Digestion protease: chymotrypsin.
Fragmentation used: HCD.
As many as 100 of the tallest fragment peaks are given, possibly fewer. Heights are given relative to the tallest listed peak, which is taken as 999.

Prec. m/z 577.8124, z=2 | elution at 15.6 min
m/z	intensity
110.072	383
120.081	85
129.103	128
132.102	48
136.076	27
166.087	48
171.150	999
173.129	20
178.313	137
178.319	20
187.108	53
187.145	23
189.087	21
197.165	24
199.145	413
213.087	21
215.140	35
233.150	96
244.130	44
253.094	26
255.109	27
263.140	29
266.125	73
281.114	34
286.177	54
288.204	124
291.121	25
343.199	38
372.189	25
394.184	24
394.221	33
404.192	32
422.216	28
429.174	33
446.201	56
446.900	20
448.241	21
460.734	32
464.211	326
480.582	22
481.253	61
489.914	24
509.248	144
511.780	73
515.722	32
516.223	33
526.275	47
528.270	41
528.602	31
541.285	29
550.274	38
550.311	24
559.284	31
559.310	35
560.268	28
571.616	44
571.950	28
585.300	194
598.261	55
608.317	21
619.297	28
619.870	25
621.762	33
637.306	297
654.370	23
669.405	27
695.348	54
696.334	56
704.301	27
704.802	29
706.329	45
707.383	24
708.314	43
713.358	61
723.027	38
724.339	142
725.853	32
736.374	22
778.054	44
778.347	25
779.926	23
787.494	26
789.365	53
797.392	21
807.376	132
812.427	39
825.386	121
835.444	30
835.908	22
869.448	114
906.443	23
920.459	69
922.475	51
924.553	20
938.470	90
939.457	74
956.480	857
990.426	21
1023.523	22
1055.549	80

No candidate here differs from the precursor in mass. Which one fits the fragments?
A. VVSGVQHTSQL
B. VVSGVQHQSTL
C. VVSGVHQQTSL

The peptide is VVSGVQHQSTL (B).

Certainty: 99%
Assignments: y1 = 132.10 | y2 = 233.15 | y4 = 448.24 | y5 = 585.30 | y6 = 713.36 | y7 = 812.43 | y8 = 869.45 | y9 = 956.48 | y10 = 1055.55 | b2 = 199.15 | b3 = 286.18 | b4 = 343.20 | b7 = 707.38 | b8 = 835.44 | b9 = 922.48 | b10 = 1023.52 | y2-H2O = 215.14 | y6-H2O = 695.35 | y6-NH3 = 696.33 | y9-H2O = 938.47 | y9-NH3 = 939.46 | a2 = 171.15 | int(VS) = 187.11 | int(ST) = 189.09 | int(VSG) = 244.13 | int(QH) = 266.13 | int(SGVQ) = 372.19 | int(QHQ) = 394.18 | int(GVQH) = 422.22 | imm H = 110.07